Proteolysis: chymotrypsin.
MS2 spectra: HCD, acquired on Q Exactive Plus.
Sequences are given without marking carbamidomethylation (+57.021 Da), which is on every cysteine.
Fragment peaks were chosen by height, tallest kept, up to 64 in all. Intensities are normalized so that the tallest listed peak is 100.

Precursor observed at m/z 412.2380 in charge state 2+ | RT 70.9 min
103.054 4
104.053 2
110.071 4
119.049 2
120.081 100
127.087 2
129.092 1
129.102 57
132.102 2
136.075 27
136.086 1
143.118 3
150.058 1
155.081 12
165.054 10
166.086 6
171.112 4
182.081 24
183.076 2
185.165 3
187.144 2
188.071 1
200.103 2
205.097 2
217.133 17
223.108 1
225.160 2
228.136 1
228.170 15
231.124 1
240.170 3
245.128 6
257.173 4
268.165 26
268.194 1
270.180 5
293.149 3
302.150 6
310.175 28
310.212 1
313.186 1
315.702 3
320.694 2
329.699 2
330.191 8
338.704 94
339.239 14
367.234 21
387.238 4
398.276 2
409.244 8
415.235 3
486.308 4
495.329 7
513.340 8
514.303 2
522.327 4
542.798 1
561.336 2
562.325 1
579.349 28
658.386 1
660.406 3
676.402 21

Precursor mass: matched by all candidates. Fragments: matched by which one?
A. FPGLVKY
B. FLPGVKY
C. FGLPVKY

A

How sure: confident, 99%
Matched peaks: 120.081 = imm. F, 127.087 = internal-PG-CO, 136.075 = imm. Y, 143.118 = internal-GL-CO, 155.081 = internal-PG, 171.112 = internal-GL, 182.081 = y1, 217.133 = a2, 228.170 = internal-VK, 245.128 = b2, 268.165 = internal-PGL, 270.180 = internal-GLV, 293.149 = y2-NH3, 302.150 = b3, 310.175 = y2, 313.186 = b6-NH3++, 330.191 = y6-NH3++, 338.704 = y6++, 367.234 = internal-PGLV, 387.238 = a4, 398.276 = internal-GLVK, 409.244 = y3, 415.235 = b4, 486.308 = a5, 495.329 = internal-PGLVK, 514.303 = b5, 522.327 = y4, 562.325 = y5-NH3, 579.349 = y5, 676.402 = y6